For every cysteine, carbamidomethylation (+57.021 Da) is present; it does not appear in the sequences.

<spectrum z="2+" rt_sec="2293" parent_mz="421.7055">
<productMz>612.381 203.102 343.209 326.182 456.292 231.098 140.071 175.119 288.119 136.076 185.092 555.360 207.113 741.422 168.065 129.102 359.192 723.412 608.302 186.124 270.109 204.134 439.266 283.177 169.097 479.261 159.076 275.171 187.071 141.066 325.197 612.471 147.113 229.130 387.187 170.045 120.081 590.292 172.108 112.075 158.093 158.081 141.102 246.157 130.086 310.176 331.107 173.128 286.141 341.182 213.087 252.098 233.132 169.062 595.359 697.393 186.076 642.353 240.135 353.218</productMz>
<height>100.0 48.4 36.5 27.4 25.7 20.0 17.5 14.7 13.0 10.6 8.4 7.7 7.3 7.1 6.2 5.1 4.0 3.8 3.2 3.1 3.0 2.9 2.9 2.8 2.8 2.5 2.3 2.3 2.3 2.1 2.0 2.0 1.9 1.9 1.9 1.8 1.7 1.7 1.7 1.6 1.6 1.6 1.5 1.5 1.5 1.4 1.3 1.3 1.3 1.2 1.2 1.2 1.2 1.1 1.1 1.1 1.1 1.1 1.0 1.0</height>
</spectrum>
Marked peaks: [(147.11, "y1 +K"), (204.13, "y2 +G"), (275.17, "y3 +A"), (479.26, "y5 +GF"), (240.14, "y5++"), (608.30, "y6 +E"), (129.10, "y1-H2O"), (130.09, "y1-NH3"), (186.12, "y2-H2O"), (590.29, "y6-H2O"), (207.11, "a2"), (120.08, "immonium F"), (136.08, "immonium Y")]
Ranked matches:
- AYEGFAGK [probable]
Molecular formula: C39H55N9O12
Mass error: -0.7 ppm
Intensity explained: 10%
Backbone bonds with an ion: 5 of 7
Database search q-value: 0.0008
Protein match: ECF RNA polymerase sigma factor SigG (sigG, P9WGG5)
Protein's organism: Mycobacterium tuberculosis
Observed mass: 841.396 Da
Order taken from the database: A1-Y2, G4-F5
Probably co-isolated: TEGVIPAR (2+, m/z 421.74): y1 175.12, b2 231.10, y2 246.16, b3 288.12, y3 343.21, b4 387.19, y4 456.29, y5 555.36, y6 612.38, y7 741.42

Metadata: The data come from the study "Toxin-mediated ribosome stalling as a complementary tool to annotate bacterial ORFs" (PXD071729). The sample is from Mycobacterium tuberculosis H37Rv. The protease used was trypsin. Instrument for these spectra: Orbitrap Eclipse.